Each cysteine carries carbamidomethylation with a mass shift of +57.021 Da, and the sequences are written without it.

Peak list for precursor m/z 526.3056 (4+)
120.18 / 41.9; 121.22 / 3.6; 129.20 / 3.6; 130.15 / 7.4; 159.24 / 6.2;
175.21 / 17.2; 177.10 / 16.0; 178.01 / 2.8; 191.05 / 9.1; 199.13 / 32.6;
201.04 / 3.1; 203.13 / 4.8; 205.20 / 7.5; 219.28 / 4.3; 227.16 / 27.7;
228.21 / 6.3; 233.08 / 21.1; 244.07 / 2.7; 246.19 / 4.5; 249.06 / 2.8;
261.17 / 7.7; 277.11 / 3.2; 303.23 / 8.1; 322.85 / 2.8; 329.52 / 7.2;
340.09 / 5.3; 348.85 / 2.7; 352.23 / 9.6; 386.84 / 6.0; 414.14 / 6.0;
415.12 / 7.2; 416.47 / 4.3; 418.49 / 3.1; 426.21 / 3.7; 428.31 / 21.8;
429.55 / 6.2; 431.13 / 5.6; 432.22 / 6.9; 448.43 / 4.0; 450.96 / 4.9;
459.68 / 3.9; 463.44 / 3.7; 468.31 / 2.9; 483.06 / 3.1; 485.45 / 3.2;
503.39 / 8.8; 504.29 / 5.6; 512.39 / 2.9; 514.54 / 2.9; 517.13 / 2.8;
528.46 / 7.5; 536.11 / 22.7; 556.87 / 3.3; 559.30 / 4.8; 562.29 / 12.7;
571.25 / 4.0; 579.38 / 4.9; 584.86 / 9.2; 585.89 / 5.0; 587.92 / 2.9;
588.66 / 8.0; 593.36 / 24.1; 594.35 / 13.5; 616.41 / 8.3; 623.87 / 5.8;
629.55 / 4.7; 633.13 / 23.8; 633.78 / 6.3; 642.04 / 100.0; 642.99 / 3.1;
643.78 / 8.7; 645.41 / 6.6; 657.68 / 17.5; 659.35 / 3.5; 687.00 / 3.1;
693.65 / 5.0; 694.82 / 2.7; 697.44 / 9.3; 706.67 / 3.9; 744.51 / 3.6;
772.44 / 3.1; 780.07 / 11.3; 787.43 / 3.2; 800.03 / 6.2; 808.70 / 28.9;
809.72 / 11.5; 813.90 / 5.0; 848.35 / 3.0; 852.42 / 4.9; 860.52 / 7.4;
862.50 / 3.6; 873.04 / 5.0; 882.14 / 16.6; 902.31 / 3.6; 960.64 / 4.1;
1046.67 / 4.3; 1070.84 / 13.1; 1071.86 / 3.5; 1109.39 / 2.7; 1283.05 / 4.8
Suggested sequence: ILLFGFEPN[Deamidated]GLKDQLLKR (confidence 98%)
Elemental formula: C99H160N24O26; Calculated mass: 2101.1936 Da; Precursor mass error: -0.1 ppm; Source protein: Formylmethanofuran--tetrahydromethanopterin formyltransferase (ffsA, A0ABF7PFI7); Location: 77-94; Organism: Methylorubrum extorquens; Neutral mass: 2101.193 Da; Residues whose order the peaks leave open: P8-N9, G10-K12, Q14-L15
Marked peaks:
- y1, 175.21
- y2, 303.23
- y3, 416.47
- y5, 657.68
- y6, 772.44
- y9, 1070.84
- y9 2+, 536.11
- y11 2+, 642.04
- y12 2+, 706.67
- y13 2+, 780.07
- y14 2+, 808.70
- y15 2+, 882.14
- y15 3+, 588.66
- b2, 227.16
- b17 3+, 643.78
- y11-H2O 2+, 633.13
- y12-H2O 2+, 697.44
- a2, 199.13
- immonium F, 120.18
- y9 isotope, 1071.86

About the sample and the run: The sample originates from Methylorubrum extorquens PA1. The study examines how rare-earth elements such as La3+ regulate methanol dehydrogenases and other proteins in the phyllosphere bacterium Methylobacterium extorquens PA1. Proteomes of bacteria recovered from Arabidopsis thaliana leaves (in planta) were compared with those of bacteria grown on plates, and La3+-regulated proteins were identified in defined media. The sample: strain: PA1; material: bacterial cells. Protease: trypsin. Peptides were fragmented with HCD and the spectra were recorded on Orbitrap Fusion. Expect fragment mass errors of up to 0.5 m/z.